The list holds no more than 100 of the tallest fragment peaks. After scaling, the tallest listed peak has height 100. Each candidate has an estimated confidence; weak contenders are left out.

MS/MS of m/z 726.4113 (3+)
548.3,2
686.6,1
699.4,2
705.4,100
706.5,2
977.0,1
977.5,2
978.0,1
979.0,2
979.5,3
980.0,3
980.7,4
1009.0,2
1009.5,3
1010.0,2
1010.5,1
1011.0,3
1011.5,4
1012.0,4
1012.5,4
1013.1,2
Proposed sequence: [TMTpro]-GAM[Oxidation]IIYTSGTTGRPK[TMTpro] (60%)
Observed mass: 2176.212 Da
Explained peaks: no ion series assigned

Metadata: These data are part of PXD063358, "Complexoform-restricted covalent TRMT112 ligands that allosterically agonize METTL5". The sample material stems from Homo sapiens. Proteins were proteolysed with trypsin. Fragmentation: CID. MS2 resolution: low (0.5 m/z tolerance).